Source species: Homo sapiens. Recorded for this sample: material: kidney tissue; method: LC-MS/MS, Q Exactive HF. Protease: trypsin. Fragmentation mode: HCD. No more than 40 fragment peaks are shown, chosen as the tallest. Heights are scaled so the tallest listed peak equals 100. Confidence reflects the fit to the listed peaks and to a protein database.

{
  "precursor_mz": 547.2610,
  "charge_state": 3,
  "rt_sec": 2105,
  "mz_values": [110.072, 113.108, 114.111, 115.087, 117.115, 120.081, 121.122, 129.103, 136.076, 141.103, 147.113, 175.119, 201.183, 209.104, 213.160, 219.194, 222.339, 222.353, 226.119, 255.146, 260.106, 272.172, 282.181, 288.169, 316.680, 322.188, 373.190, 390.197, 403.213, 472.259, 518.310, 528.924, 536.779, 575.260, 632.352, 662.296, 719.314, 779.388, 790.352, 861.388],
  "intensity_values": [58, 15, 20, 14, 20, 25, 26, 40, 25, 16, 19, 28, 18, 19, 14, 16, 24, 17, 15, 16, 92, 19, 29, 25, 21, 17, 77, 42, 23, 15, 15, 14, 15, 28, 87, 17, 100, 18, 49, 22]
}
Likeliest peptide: HALPVGGM(ox)AAGSGDMPR
Estimated confidence: 0.99
Other possibilities: n/a
Modifications: oxidation on M8 | Elemental formula: C67H110N22O22S2 | Calculated monoisotopic mass: 1638.7606 Da | Error: +0.3 ppm | Species: Homo sapiens | Residues whose order the peaks leave open: H1-A2, P4-V5, G13-D14
Marked peaks:
110.072: imm. H
175.119: y1
209.104: b2
255.146: y2-NH3
272.172: y2
282.181: internal ALP
288.169: b6^2+
316.680: b7^2+
322.188: b3
390.197: b8^2+
403.213: y3
518.310: b5
575.260: y5
632.352: b7
662.296: y6
719.314: y7
779.388: b8
790.352: y8
861.388: y9